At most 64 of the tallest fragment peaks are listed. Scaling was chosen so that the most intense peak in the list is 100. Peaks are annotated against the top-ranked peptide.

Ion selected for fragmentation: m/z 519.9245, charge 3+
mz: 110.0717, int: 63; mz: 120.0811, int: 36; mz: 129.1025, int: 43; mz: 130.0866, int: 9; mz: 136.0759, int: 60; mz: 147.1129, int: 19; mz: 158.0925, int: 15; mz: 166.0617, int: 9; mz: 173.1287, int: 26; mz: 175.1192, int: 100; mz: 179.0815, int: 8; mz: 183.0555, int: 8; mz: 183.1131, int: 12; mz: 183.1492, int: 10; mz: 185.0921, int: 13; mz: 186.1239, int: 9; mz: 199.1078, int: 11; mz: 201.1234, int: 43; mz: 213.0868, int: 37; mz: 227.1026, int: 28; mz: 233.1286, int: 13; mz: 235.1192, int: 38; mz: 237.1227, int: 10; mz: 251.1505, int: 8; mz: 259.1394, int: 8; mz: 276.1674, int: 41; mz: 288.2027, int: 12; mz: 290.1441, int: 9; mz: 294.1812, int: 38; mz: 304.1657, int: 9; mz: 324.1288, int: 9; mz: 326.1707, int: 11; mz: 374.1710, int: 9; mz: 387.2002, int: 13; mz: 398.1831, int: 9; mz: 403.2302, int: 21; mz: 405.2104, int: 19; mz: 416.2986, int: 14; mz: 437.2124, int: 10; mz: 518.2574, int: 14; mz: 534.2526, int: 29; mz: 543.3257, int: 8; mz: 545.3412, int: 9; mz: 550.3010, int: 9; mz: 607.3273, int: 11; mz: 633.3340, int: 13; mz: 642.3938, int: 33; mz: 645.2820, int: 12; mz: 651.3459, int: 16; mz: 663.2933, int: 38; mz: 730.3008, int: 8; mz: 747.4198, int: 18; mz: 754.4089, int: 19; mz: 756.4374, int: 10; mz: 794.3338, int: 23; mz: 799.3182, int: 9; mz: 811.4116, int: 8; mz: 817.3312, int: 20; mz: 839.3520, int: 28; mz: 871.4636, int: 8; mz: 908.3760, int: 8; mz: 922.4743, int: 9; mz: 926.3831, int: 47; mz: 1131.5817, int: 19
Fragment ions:
175.1192 → y1
276.1674 → y2
405.2104 → y3
534.2526 → y4
663.2933 → y5
794.3338 → y6
437.2124 → b4
550.3010 → b5
651.3459 → b6
158.0925 → y1-NH3
259.1394 → y2-NH3
387.2002 → y3-H2O
645.2820 → y5-H2O
633.3340 → b6-H2O
324.1288 → int. GEH
110.0717 → imm. H
Candidates:
1) LGEHLTIMEEETR: 0.99
Mods: none; Precursor mass error: +0.8 ppm; Bond coverage: 9 of 12; Residues the ladder does not order: L1-H4

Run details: Organisms in this study: Spodoptera frugiperda and Trichoplusia ni. The sample: strain: Sf21; material: cells; extract: tryptic peptides, high pH reversed-phase prefractionated; method: MaxQuant Andromeda peak list, HCD FTMS. The protein sample was treated with trypsin for digestion. Where isotope peaks gave a fragment's charge, it was converted to its singly charged m/z.